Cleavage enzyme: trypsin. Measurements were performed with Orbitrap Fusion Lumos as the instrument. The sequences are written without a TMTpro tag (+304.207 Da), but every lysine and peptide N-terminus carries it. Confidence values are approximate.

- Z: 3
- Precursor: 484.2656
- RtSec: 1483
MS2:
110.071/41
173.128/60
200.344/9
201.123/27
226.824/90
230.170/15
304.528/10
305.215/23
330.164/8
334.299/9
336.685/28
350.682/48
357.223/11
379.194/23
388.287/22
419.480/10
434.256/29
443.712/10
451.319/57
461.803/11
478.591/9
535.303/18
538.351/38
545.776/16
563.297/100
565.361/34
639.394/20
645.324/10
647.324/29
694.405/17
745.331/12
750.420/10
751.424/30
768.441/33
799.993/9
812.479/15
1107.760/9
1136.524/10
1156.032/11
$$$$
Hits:
1. EQ[Deamidated]HGENK (0.99)
PTMs: deamidation on Q2 | Elemental formula: C49[13C]14H101N13[15N]4O21 | Calculated mass: 1449.7709 Da | Cleavages seen: 6 of 6 | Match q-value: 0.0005 | Residues the ladder does not order: none
Peak labels: 563.297 b2, 451.319 y1, 350.682 b3²⁺, 110.071 immonium H, 565.361 y2, 751.424 y4, 434.256 b1, 379.194 b4²⁺, 305.215 intact tag, 535.303 a2, 694.405 y3, 443.712 b5²⁺, 478.591 prec-NH3³⁺